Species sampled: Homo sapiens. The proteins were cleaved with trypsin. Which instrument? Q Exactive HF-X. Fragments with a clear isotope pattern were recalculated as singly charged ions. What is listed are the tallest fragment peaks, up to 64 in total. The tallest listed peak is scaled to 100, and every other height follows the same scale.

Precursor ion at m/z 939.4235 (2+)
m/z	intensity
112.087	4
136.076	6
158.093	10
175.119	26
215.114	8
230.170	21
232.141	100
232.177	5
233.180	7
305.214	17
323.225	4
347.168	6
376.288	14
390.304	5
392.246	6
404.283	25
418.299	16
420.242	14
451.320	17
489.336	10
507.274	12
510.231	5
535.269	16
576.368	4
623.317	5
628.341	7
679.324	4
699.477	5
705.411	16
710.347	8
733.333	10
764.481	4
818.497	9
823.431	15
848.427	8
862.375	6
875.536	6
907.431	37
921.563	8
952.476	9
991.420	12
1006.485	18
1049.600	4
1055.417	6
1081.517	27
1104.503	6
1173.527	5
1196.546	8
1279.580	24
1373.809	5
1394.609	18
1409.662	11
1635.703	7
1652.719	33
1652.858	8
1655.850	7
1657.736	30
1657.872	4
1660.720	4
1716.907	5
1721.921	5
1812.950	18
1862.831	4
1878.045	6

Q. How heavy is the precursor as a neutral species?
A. 1876.832 Da, obtained as 2 × (m/z − 1.00728).

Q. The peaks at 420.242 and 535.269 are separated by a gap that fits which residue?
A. The step is 115.027; aspartate (D) has residue mass 115.027 and matches it.

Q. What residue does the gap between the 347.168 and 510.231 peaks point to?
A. The gap is 163.063, which matches tyrosine (Y), residue mass 163.063.

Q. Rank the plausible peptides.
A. [+304.2071]-DDM[+15.9949]DEEISIYDGR
Probability correct: 0.99

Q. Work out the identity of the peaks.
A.
  112.087 immonium R-NH3
  136.076 immonium Y
  158.093 y1-NH3
  175.119 y1
  215.114 y2-NH3
  232.141 y2
  305.214 intact tag
  347.168 y3
  392.246 a1
  420.242 b1
  507.274 a2
  510.231 y4
  535.269 b2
  623.317 y5
  710.347 y6
  733.333 b4-CH4SO
  823.431 y7
  862.375 b5-CH4SO
  907.431 parent-CH4SO++
  952.476 y8
  991.420 b6-CH4SO
  1055.417 b6
  1081.517 y9
  1104.503 b7-CH4SO
  1196.546 y10
  1279.580 y11-CH4SO
  1394.609 y12-CH4SO